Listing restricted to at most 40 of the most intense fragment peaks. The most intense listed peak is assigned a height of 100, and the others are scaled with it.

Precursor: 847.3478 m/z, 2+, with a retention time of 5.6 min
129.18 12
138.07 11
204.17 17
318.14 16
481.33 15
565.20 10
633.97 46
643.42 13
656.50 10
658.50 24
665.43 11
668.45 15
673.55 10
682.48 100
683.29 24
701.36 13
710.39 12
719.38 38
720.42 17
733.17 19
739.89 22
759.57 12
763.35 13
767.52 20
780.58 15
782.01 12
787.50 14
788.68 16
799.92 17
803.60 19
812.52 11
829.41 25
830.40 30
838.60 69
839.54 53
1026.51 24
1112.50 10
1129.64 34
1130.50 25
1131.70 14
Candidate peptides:
1. ESNPHCGSDGQTYGNK (confidence 99%)
Formula: C67H100N22O28S; Calculated mass: 1692.6798 Da; Backbone bonds with an ion: 10 of 15; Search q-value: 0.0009; From protein: Serine protease inhibitor Kazal-type 6 (SPINK6, Q6UWN8); Species: Homo sapiens; Measured neutral mass: 1692.681 Da; Order not fixed by the main ion series: E1-N3, G7-S8, G14-K16
Marked peaks: y13^2 (682.48); prec-H2O^2 (838.60); y12^2 (633.97); y11 (1129.64); y11 13C (1130.50); y10 (1026.51); y7 (767.52); y3 (318.14); b6 (668.45); y4 (481.33); y1-H2O (129.18); y6 (710.39); b8 (812.52); b11 (1112.50); y13-H2O^2 (673.55); b5 (565.20)

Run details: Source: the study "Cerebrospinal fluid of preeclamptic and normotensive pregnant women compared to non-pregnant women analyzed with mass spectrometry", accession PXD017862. Organism of origin: Homo sapiens. The sample: material: cerebrospinal fluid. Peptides were produced with trypsin as the protease. The fragmentation method was HCD, and the measurements were made on Orbitrap Fusion Lumos. Fragments were measured at unit resolution, so match them within 0.5 m/z.